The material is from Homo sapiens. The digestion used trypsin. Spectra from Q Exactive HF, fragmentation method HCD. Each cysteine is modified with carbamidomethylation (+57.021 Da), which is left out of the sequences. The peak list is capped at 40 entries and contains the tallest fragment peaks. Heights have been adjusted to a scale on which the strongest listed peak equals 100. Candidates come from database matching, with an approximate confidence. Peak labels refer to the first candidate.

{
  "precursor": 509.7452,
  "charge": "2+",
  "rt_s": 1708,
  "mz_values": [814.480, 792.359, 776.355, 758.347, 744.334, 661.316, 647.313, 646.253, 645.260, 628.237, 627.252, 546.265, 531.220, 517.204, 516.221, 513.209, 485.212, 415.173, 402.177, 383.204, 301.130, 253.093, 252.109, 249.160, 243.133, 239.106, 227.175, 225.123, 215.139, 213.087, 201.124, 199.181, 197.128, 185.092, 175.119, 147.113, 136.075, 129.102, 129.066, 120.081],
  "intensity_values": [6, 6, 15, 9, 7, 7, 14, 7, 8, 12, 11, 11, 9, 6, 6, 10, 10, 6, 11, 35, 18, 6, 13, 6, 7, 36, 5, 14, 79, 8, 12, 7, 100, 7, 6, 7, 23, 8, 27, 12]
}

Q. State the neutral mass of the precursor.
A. 1017.476 Da, i.e. (m/z − 1.00728) × 2.

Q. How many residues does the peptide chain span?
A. It contains 8 residues.

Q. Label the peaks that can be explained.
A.
m/z 136.075: immonium Y
m/z 215.139: a2
m/z 225.123: b2-H2O
m/z 243.133: b2
m/z 383.204: y3
m/z 402.177: internal TYH
m/z 415.173: internal YHN
m/z 516.221: internal TYHN
m/z 531.220: internal ETYH
m/z 546.265: y4
m/z 647.313: y5
m/z 758.347: y6-H2O
m/z 776.355: y6

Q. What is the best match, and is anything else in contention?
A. EIETYHNL
Chance of being right: 0.99

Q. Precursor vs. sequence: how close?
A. We calculate m/z 509.7456, so the error is -0.9 ppm.

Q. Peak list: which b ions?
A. b2.

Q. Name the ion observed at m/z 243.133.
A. Identity of m/z 243.133: b2 - the first 2 residues (EI), charge 1+.

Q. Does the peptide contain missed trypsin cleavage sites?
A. It has none.